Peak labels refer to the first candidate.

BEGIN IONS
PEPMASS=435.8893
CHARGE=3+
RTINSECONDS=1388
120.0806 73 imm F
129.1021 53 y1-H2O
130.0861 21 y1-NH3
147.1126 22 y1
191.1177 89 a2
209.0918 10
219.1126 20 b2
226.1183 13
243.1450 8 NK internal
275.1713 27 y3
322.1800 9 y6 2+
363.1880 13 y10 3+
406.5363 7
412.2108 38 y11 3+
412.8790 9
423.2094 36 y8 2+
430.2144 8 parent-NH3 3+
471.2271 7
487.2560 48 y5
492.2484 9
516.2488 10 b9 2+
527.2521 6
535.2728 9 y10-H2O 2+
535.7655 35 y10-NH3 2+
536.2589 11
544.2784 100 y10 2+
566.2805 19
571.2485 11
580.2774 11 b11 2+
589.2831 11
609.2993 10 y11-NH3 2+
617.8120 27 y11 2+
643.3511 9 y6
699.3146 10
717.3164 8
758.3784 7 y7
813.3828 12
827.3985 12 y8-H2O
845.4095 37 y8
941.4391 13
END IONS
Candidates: {"AFNKSDRPDGAK": "confident, 99%"}
Monoisotopic mass: 1304.6473 Da | Error: -0.9 ppm | Backbone bonds with an ion: 8 of 11 | Protein match: Small ribosomal subunit protein bS18 (rpsR, C0CTZ6) | Residues: 2-13 | Residues whose order the peaks leave open: N3-K4, P8-D9, G10-A11

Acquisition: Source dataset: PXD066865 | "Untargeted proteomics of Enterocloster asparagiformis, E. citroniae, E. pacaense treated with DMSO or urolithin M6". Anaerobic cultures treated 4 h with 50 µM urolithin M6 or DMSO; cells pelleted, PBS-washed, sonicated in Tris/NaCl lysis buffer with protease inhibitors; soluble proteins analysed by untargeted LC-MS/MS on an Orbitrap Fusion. Sample conditions: material: cell lysate; treatment: vehicle (DMSO); time: 4 h. The proteins had been digested by trypsin. The peptides were measured on Orbitrap Fusion.